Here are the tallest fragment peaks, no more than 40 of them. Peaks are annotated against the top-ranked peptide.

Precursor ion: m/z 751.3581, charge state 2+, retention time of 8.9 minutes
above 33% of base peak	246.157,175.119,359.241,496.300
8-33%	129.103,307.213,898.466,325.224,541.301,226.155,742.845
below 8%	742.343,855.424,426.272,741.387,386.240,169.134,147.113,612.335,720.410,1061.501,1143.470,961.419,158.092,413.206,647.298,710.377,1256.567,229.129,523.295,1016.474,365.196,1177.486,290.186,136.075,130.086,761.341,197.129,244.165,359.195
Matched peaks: y1-NH3 = 158.09; int PV-CO = 169.13; y1 = 175.12; int PV = 197.13; b2 = 226.16; y2-NH3 = 229.13; y2 = 246.16; b3-H2O = 307.21; b3 = 325.22; y3 = 359.24; int PVTD = 413.21; b4 = 426.27; y4 = 496.30; b5-H2O = 523.30; b5 = 541.30; b6 = 612.34; y5 = 647.30; b7 = 741.39; prec-H2O^2+ = 742.34; prec-NH3^2+ = 742.85; y6 = 761.34; b8 = 855.42; y8 = 961.42; b10 = 1143.47; y10 = 1177.49; b11 = 1256.57
Best hit: KPVTDAENC(triox)HLAR
Match confidence: highly likely, 90%
Competing matches: none
Modified residues: trioxidation on C9
Chemical formula: C60H100N20O23S
Theoretical neutral mass: 1500.6991 Da
Precursor mass error: +1.7 ppm
Share of listed intensity explained: 82%
From protein: Serotransferrin (TF, Q29443)
Residues: 595-607
Taxon: Bos taurus
Precursor neutral mass: 1500.702 Da
Order taken from the database: K1-P2

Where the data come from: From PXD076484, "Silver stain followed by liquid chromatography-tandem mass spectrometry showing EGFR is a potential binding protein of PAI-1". In terms of species, the sample is from Homo sapiens. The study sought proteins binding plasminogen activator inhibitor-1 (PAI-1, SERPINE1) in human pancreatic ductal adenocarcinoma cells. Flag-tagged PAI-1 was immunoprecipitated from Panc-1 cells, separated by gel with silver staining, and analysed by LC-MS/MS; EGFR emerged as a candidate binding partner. The proteins had been digested by trypsin. The instrument in this experiment was Q Exactive Plus; ions were fragmented by HCD.